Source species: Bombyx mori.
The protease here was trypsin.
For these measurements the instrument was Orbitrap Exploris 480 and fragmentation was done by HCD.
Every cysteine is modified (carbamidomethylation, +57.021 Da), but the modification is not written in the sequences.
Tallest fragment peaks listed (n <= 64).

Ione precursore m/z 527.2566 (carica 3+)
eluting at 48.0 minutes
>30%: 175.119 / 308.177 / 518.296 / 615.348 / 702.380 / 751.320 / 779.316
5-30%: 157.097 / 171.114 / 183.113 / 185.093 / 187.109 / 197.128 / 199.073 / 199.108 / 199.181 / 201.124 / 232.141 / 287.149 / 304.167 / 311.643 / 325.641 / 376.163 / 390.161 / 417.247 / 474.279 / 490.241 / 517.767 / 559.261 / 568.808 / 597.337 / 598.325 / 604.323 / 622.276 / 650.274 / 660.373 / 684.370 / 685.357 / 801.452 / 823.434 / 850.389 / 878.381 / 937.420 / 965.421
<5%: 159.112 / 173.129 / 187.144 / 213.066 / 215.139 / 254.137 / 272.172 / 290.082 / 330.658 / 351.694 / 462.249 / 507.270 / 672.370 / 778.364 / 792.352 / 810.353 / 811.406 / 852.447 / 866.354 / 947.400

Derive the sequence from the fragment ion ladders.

Since the precursor at m/z 527.2566 has charge 3+, its neutral mass is 1578.748 Da.

y ladder (C-terminus first), start = water + proton (19.018):
y1 175.119: +156.101 = R
y2 304.167: +129.048 = E
y3 417.247: +113.080 = L/I
y4 518.296: +101.049 = T
y5 615.348: +97.052 = P
y6 702.380: +87.032 = S
y7 801.452: +99.072 = V
The whole peptide (MH+) lies 778.30 above the last y ion, matching a gap that this step does not resolve

Here is the b series, read from the N-terminus and starting from a proton (1.007):
b? 490.241: +489.234 = a gap that this step does not resolve
b? 650.274: +160.033 = C(+57.02)
b? 779.316: +129.042 = E
b? 878.381: +99.065 = V
b? 965.421: +87.040 = S

That gives {489.234}CEVSPTLER; these steps do not settle the rest. Each L may be isoleucine.

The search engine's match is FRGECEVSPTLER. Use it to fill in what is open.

489.234 Da is FRGE, whose residues add up to 489.234.
Peptide mass: 1578.746 Da (calculated).

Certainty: very strong
Fragment matches:
  157.097 internal-SP-CO
  159.112 internal-VS-CO
  171.114 internal-PT-CO
  175.119 y1
  185.093 internal-SP
  187.109 internal-VS
  187.144 internal-TL-CO
  197.128 internal-TL-H2O
  199.108 internal-PT
  215.139 internal-TL
  287.149 b2-NH3
  290.082 internal-EC
  304.167 y2
  308.177 y5²⁺
  325.641 b5²⁺
  351.694 y6²⁺
  390.161 b6²⁺
  417.247 y3
  462.249 a4
  490.241 b4
  518.296 y4
  597.337 y5-H2O
  598.325 y5-NH3
  615.348 y5
  622.276 a5
  650.274 b5
  684.370 y6-H2O
  685.357 y6-NH3
  702.380 y6
  751.320 a6
  779.316 b6
  801.452 y7
  850.389 a7
  878.381 b7
  937.420 a8
  947.400 b8-H2O
  965.421 b8